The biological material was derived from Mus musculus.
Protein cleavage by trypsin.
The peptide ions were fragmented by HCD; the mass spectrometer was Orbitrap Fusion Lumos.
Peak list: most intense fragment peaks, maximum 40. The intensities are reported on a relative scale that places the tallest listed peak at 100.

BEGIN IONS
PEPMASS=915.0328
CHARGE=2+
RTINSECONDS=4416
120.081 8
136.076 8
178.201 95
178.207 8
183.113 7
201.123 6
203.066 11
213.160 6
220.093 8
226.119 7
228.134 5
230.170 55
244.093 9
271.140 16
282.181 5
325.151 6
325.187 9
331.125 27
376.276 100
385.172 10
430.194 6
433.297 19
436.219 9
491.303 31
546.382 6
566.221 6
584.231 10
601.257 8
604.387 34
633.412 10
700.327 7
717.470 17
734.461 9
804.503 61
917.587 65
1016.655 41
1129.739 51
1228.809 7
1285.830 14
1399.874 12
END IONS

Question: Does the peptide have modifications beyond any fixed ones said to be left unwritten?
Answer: Yes, modified as follows: a TMT 6/10/11-plex tag on K15.

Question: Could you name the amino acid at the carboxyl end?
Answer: Lysine (K)

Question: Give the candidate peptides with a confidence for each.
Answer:
- SDQVNGVLVLSLLDK(tmt): confident

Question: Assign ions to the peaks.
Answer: int(LS-H2O) (183.113) | int(LS) (201.123) | b2 (203.066) | int(VL) (213.160) | int(QV) (228.134) | cleaved tag (230.170) | int(DQ) (244.093) | int(VNG) (271.140) | b3 (331.125) | y1 (376.276) | b4 (430.194) | y2 (491.303) | b6-NH3 (584.231) | b6 (601.257) | y3 (604.387) | b7 (700.327) | y4 (717.470) | y5 (804.503) | y6 (917.587) | y7 (1016.655) | y8 (1129.739) | y9 (1228.809) | y10 (1285.830) | y11 (1399.874)

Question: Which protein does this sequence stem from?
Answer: Caveolae-associated protein 1 (Cavin1, O54724), residues 48 to 62.

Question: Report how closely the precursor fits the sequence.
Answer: The m/z should be 915.0327 in theory, so the error is +0.1 ppm.

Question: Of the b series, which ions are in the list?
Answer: b2, b3, b4, b6 and b7.

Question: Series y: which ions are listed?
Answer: y1, y2, y3, y4, y5, y6, y7, y8, y9, y10 and y11.